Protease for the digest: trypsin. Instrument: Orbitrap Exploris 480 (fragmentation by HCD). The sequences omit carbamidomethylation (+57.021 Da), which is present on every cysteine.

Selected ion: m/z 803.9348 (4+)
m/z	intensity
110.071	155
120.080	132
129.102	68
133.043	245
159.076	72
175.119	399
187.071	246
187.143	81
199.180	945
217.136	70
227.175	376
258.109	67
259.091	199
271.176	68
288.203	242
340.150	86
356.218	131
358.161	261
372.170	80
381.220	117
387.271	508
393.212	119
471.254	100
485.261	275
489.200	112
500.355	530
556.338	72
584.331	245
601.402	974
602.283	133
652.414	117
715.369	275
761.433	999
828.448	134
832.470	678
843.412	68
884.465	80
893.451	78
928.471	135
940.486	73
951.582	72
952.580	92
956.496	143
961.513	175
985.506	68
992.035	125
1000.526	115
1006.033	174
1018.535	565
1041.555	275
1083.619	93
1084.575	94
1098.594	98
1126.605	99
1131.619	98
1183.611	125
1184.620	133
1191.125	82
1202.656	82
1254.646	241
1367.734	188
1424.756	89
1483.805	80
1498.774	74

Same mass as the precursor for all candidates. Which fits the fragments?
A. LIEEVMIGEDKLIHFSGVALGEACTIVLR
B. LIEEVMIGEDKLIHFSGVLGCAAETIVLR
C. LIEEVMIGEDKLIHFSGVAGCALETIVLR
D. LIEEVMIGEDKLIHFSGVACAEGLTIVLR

Selected: A, LIEEVMIGEDKLIHFSGVALGEACTIVLR.

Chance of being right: 99%
Fragment matches:
175.119 y1
288.203 y2
387.271 y3
500.355 y4
601.402 y5
761.433 y6
381.220 y6 2+
832.470 y7
961.513 y8
1018.535 y9
1131.619 y10
1202.656 y11
227.175 b2
356.218 b3
485.261 b4
584.331 b5
715.369 b6
828.448 b7
1483.805 b13
884.465 b15 2+
956.496 b17 2+
1006.033 b18 2+
1041.555 b19 2+
1126.605 b21 2+
1191.125 b22 2+
271.176 y2-NH3
1000.526 y9-H2O
1184.620 y22-NH3 2+
199.180 a2
159.076 internal-GE-CO
187.071 internal-GE
258.109 internal-GEA
259.091 internal-EE
340.150 internal-EEV-H2O
358.161 internal-EEV
489.200 internal-EEVM
110.071 immonium H
120.080 immonium F
133.043 immonium C(cam)